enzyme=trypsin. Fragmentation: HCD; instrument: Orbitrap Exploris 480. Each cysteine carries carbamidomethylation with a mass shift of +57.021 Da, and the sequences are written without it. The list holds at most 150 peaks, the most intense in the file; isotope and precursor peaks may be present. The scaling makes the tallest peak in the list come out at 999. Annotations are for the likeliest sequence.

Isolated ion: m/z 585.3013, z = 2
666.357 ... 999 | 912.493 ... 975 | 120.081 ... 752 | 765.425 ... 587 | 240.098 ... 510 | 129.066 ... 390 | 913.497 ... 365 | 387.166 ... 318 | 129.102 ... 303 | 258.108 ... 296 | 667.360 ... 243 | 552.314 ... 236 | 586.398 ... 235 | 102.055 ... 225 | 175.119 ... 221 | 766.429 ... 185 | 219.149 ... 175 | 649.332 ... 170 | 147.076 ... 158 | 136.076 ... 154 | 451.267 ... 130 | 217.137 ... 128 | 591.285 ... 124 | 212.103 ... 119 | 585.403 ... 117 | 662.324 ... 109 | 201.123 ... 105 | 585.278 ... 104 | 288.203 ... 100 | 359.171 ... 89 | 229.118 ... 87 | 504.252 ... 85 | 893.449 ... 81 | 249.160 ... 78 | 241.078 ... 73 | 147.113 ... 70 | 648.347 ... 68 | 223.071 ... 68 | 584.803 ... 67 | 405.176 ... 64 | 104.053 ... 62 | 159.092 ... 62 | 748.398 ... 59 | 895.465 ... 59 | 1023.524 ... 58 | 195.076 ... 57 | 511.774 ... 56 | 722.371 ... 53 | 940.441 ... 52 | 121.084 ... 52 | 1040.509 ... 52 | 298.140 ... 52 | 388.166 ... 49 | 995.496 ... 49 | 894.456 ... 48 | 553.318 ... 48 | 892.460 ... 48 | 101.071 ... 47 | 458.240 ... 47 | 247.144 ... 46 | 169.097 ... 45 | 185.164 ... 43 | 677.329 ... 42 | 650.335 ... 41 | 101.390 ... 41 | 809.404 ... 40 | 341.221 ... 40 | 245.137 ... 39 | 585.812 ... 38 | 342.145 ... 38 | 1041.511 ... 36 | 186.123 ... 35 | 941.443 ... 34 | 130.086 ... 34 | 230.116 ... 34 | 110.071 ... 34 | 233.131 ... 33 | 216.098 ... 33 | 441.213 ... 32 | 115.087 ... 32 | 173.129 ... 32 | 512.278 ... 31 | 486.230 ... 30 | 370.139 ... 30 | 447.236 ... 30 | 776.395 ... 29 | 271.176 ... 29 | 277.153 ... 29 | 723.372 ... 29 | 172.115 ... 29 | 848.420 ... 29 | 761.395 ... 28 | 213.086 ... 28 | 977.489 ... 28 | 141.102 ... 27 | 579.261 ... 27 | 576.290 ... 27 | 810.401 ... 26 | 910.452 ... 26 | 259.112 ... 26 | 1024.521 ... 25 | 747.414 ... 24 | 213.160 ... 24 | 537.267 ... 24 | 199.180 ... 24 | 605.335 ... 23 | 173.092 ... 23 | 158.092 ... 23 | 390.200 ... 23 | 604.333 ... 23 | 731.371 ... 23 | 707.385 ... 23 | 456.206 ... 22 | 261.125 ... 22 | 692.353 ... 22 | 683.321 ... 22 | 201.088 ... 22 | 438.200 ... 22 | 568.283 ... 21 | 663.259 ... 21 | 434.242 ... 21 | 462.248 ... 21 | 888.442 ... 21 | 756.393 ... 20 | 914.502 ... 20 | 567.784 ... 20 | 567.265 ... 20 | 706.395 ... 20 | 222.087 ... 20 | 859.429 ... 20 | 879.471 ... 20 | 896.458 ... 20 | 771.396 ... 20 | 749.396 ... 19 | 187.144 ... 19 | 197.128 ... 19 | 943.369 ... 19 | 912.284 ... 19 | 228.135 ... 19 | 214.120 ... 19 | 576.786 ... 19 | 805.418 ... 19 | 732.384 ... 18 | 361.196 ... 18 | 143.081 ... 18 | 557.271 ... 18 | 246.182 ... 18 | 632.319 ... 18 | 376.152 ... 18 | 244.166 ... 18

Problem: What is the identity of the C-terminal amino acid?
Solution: Arginine, R.

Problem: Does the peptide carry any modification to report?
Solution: Negative.

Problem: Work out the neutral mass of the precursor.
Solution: From (m/z − 1.00728) × 2 we get 1168.588 Da.

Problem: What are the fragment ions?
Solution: y1+ 175.119 | y2+ 288.203 | y3+ 451.267 | y4+ 552.314 | y5+ 666.357 | y6+ 765.425 | y7+ 912.493 | b2+ 258.108 | b3+ 405.176 | y1-NH3+ 158.092 | y2-NH3+ 271.176 | y3-NH3+ 434.242 | y5-H2O+ 648.347 | y5-NH3+ 649.332 | y6-H2O+ 747.414 | y6-NH3+ 748.398 | y7-NH3+ 895.465 | y8-NH3+ 1023.524 | y8-H2O++ 511.774 | b2-H2O+ 240.098 | b3-H2O+ 387.166 | b4-H2O+ 486.230 | a1+ 102.055 | a2+ 230.116 | prec-H2O++ 576.290 | internal-VN-CO 186.123 | internal-VN 214.120 | internal-NT 216.098 | internal-FV-CO 219.149 | internal-FV 247.144 | internal-YI-CO 249.160 | internal-YI 277.153 | immonium Q 101.071 | immonium F 120.081 | immonium Y 136.076 | immonium F isotope 121.084 | b2+ isotope 259.112 | b3-H2O+ isotope 388.166 | y8-H2O++ isotope 512.278 | y4+ isotope 553.318 | y5-NH3+ isotope 650.335 | y5+ isotope 667.360 | y6-NH3+ isotope 749.396 | y6+ isotope 766.429 | y7+ isotope 913.497 | y7+ 2nd isotope 914.502 | y8-NH3+ isotope 1024.521

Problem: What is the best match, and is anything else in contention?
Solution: EQFVNTYIR
Confidence in the match: 99%
Likely also present: MLAGKPYFSVASGGGTGR (3+), giving y6+ 504.252 | y7+ 591.285 | y8+ 662.324 | y9+ 761.395 | y10+ 848.420 | b9+ 995.496